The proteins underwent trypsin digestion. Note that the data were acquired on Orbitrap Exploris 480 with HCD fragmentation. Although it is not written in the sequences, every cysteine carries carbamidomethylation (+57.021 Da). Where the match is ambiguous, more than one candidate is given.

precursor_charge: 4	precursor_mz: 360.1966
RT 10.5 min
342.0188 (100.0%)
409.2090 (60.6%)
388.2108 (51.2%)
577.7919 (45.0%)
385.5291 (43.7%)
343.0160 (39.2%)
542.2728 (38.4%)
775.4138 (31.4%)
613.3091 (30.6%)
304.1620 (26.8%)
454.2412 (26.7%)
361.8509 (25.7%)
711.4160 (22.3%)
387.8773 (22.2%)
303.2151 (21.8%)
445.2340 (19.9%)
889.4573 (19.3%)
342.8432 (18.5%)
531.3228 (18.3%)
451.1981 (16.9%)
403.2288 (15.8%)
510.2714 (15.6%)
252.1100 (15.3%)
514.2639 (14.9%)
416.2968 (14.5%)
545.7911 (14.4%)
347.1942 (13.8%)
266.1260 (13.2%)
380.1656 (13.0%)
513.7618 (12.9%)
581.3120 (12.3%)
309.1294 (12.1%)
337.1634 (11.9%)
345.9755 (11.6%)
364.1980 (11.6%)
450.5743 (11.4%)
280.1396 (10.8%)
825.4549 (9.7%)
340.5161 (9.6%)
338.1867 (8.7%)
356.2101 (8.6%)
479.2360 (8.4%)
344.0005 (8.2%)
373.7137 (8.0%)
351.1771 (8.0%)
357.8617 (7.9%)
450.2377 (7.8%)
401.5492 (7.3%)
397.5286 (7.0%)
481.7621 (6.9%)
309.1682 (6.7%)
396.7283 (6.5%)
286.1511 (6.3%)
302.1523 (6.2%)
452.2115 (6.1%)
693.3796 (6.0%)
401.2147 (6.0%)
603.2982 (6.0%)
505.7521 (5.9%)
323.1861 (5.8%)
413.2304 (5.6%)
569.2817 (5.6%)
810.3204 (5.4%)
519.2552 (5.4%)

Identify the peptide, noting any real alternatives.
LVAAGHNPM(ox)DIKR, 0.99

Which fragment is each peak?
internal HN (252.11), internal AGH (266.13), y2 (303.22), internal GHN (309.13), internal AAGH (337.16), y8 3+ (342.84), y6-CH4SO 2+ (356.21), y9 3+ (361.85), internal AGHN (380.17), y10 3+ (385.53), y6 2+ (388.21), y11 3+ (409.21), y7-CH4SO 2+ (413.23), y3 (416.30), y7 2+ (445.23), y8-CH4SO 2+ (481.76), y9-CH4SO 2+ (510.27), y8 2+ (513.76), y8 2+ iso1 (514.26), y4 (531.32), y9 2+ (542.27), y10-CH4SO 2+ (545.79), y10-NH3 2+ (569.28), y10 2+ (577.79), y11-CH4SO 2+ (581.31), y11 2+ (613.31), y6-CH4SO (711.42), y6 (775.41), y7-CH4SO (825.45), y7 (889.46)

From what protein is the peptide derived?
Chaperonin GroEL 2 (groEL2, Q1D2S1), residues 105 to 117.

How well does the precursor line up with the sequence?
Calculated m/z 360.1962 implies an error of +1.0 ppm.

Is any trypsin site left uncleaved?
Missed cleavages: 1; C-terminal to K12.